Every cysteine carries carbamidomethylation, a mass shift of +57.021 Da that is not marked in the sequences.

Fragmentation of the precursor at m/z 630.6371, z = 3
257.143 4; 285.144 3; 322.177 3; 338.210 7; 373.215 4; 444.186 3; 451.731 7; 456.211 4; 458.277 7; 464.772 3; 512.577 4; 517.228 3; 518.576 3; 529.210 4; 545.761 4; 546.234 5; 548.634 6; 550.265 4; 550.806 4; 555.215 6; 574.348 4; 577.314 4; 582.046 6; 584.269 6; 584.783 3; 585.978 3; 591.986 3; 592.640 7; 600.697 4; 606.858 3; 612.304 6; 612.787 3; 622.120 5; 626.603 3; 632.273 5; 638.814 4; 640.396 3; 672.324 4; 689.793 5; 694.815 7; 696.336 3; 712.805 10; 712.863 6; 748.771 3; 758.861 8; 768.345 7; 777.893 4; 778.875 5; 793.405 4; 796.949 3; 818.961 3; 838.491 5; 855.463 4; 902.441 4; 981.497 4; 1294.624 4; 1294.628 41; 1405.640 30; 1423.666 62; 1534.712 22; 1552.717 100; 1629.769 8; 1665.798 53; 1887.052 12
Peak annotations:
| m/z | ion |
|---|---|
| 612.304 | y9++ |
| 1294.624 | y10 |
| 1423.666 | y11 |
| 1552.717 | y12 |
| 1665.798 | y13 |
| 338.210 | b3 |
| 638.814 | y10-H2O++ |
| 1534.712 | y12-H2O |
| 768.345 | y12-NH3++ |
Possible peptides:
#1 (pyro)-QIIEEADQYKEEFHK (prob. 0.85)
Mods: cyclisation to pyroglutamate on the N-terminus
Monoisotopic mass: 1888.8843 Da
Mass error: +2.7 ppm
Share of listed intensity explained: 45%
Order not shown by the fragments: Q1-I2, D7-K15

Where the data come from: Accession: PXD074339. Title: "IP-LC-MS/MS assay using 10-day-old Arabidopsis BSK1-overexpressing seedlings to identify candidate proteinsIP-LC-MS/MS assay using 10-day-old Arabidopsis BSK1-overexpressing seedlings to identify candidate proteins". Sample: Arabidopsis thaliana. Sample details: material: seedlings; time: 10 days; extract: anti-GFP immunoprecipitation. The proteins were cleaved with trypsin. Instrument: timsTOF Pro, CID.